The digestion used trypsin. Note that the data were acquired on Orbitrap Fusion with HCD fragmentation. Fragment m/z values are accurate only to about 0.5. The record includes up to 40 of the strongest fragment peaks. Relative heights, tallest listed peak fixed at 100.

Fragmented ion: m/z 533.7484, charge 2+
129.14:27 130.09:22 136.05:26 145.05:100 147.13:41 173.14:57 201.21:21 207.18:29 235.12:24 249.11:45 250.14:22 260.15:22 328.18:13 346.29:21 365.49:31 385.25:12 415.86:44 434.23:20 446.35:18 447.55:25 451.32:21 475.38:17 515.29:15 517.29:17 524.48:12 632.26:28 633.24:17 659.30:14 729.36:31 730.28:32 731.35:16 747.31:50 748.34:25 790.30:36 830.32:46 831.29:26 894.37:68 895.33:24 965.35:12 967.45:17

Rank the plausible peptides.
TAM(+15.99)DDAWLK
Confidence: high, 99%

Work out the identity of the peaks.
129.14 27 y1-H2O
130.09 22 none
136.05 26 none
145.05 100 a2
147.13 41 y1
173.14 57 b2
201.21 21 none
207.18 29 none
235.12 24 none
249.11 45 none
250.14 22 none
260.15 22 y2
328.18 13 none
346.29 21 none
365.49 31 none
385.25 12 none
415.86 44 none
434.23 20 none
446.35 18 y3
447.55 25 none
451.32 21 none
475.38 17 none
515.29 15 none
517.29 17 y4
524.48 12 none
632.26 28 y5
633.24 17 none
659.30 14 none
729.36 31 none
730.28 32 y6-NH3
731.35 16 y6-NH3 13C
747.31 50 y6
748.34 25 y6 13C
790.30 36 none
830.32 46 none
831.29 26 none
894.37 68 y7
895.33 24 y7 13C
965.35 12 y8
967.45 17 none

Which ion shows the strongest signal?
m/z 145.05 is due to a2, that is, the first 2 residues (TA), charge 1+, minus CO.

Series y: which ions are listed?
y1, y2, y3, y4, y5, y6, y7 and y8.

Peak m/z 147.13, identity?
The peak at m/z 147.13 is y1: the last residue (K), charge 1+.